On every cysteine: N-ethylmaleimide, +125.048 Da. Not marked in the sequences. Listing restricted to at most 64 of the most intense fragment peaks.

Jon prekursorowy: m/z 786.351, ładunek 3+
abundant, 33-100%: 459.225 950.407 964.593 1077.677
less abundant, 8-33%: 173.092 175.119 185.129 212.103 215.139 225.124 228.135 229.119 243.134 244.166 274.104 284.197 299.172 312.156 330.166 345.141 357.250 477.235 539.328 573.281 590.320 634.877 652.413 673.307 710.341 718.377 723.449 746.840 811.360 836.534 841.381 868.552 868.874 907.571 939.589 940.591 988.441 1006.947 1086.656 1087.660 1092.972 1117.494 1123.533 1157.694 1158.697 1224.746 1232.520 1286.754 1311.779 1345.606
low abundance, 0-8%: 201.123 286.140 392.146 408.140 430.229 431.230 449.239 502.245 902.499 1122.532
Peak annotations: 175.119 [y1 +R]; 502.245 [y3 +CV]; 573.281 [y4 +A]; 710.341 [y5 +H]; 841.381 [y6 +M]; 988.441 [y7 +F]; 1117.494 [y8 +E]; 1232.520 [y9 +D]; 1345.606 [y10 +I]; 673.307 [y10++]; 746.840 [y11++ +F]; 811.360 [y12++ +E]; 868.874 [y13++ +D]; 950.407 [y14++ +Y]; 1006.947 [y15++ +L]; 1092.972 [y17++ +GD]; 173.092 [b2 +AT]; 345.141 [b4 +GD]; 212.103 [b3-H2O]; 274.104 [internal TGD]; 286.140 [internal GDL]; 392.146 [internal DEF]; 408.140 [internal YDE]
Sequence: ATGDLYDEFIDEFMHACVR (confidence 99%)
Elemental formula: C104H149N25O34S2
Calculated mass: 2356.0140 Da
Bonds covered: 15 of 18
Further peaks fit a co-eluting peptide: LAVQAFADALLVIPK, 2+, precursor 784.98. Ions: 185.129 [b2]; 244.166 [y2]; 284.197 [b3]; 357.250 [y3]; 868.552 [y8]; 939.589 [y9]; 1086.656 [y10]; 1157.694 [y11]

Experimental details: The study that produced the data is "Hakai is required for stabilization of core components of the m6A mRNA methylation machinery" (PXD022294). The material is from Drosophila melanogaster. Experimental condition: strain: S2R+; material: cells; silac mix: Hakai knockdown (heavy) vs lacZ control knockdown (light), forward. The peptides result from digestion with trypsin. The peptide ions were fragmented by HCD; the mass spectrometer was Q Exactive Plus.